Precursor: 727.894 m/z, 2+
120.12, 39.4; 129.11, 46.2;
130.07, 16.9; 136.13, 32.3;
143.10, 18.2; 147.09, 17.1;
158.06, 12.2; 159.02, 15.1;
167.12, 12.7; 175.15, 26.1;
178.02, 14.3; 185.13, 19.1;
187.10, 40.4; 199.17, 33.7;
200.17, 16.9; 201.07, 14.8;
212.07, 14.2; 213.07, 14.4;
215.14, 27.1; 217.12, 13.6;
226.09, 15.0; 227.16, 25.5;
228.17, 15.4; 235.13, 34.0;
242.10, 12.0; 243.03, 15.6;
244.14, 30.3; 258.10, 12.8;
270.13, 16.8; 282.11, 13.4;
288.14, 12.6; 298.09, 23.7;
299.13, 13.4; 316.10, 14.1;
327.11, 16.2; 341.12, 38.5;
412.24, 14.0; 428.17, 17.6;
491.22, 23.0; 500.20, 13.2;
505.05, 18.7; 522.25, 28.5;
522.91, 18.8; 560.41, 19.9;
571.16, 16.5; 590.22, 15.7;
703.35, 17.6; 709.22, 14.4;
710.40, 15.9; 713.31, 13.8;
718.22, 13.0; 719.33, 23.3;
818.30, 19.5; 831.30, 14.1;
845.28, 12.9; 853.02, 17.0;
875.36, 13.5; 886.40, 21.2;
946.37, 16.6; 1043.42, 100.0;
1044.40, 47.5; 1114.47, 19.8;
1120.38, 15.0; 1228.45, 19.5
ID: LINAPQDLVGVC(cam)R (0.99)
Molecular formula: C62H107N19O19S
Cleavages seen: 8 of 12
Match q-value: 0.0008
Protein match: Uncharacterized protein (A0A913XSQ6)
Protein positions: 376-388
Neutral mass: 1453.773 Da
Fragment matches:
175.15  y1+
199.17  a2+
227.16  b2+
341.12  b3+
412.24  b4+
491.22  b5-H2O+ or y4+
522.25  y9++
590.22  y5+
703.35  y6+
818.30  y7+
946.37  y8+
1043.42  y9+
1044.40  y9+ M+1
1114.47  y10+
1228.45  y11+

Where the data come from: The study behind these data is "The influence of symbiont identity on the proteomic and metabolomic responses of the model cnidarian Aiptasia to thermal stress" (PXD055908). The sample originates from Exaiptasia diaphana. Sample details: material: host tissue fraction (symbionts removed). Digestion enzyme: trypsin. How were the spectra acquired? On Orbitrap Fusion Lumos, using HCD. Fragments were measured at unit resolution, so match them within 0.5 m/z.